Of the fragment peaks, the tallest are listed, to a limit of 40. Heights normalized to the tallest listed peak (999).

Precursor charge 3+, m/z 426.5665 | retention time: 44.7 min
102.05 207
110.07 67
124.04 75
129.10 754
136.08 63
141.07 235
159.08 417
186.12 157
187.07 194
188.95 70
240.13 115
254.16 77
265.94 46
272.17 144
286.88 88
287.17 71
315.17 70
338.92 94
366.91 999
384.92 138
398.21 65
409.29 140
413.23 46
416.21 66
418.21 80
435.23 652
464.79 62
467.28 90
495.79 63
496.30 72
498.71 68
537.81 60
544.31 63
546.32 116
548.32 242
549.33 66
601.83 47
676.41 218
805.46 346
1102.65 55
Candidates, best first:
1. GETGKEKLPRY: very high, 99%
Monoisotopic mass: 1276.6776 Da
Matched intensity: 47%
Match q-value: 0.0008
Taxon: Homo sapiens
Stretches of unproven order: G1-E2, P9-Y11
Peak annotations:
435.23	y3
548.32	y4
676.41	y5
805.46	y6
467.28	y7 2+
495.79	y8 2+
546.32	y9 2+
187.07	b2
418.21	y3-NH3
537.81	y9-NH3 2+
601.83	y10-H2O 2+
413.23	b8-H2O 2+
159.08	a2
287.17	int TGK
315.17	int GKE
416.21	int ETGK
102.05	immonium E
136.08	immonium Y
496.30	y8 2+ isotope

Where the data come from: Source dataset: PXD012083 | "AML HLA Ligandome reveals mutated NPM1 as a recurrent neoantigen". The sample was obtained from Homo sapiens. The sample: material: peripheral blood mononuclear cells; clinical group: acute myeloid leukemia; extract: HLA-bound peptides (immunoprecipitation). These are peptides measured without any protease digest. Fragment ions were generated by HCD.